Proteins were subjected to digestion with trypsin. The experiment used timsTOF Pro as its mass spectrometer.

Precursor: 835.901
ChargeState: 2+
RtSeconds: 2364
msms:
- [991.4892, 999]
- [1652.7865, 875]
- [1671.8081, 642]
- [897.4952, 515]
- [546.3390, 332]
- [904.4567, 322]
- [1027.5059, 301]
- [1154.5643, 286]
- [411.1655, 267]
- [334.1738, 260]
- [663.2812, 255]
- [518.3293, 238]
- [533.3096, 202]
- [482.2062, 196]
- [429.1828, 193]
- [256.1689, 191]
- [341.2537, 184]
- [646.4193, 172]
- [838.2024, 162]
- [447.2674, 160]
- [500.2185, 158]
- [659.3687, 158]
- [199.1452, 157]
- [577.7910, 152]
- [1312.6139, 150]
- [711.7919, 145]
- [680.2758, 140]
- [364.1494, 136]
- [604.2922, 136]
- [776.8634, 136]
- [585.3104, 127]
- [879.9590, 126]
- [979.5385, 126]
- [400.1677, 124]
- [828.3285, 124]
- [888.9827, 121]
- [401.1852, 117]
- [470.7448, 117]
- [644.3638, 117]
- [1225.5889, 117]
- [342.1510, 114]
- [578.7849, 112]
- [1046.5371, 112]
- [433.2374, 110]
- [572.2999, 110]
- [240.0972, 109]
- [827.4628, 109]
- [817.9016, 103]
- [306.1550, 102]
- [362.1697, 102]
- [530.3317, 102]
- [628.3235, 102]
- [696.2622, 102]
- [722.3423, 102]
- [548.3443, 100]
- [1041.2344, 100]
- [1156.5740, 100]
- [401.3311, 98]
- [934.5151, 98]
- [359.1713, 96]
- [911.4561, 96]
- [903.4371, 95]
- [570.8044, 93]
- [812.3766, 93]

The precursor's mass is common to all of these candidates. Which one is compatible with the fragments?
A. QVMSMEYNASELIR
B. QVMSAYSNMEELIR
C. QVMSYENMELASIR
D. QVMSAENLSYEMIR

B

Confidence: 99%
Fragment matches: 530.3317 (y4); 659.3687 (y5 +E); 904.4567 (y7 +NM); 991.4892 (y8 +S); 1154.5643 (y9 +Y); 1225.5889 (y10 +A); 1312.6139 (y11 +S); 722.3423 (y12(2+) +M); 359.1713 (b3 +QVM); 604.2922 (y10-H2O(2+)); 342.1510 (b3-NH3); 429.1828 (b4-NH3); 500.2185 (b5-NH3); 663.2812 (b6-NH3)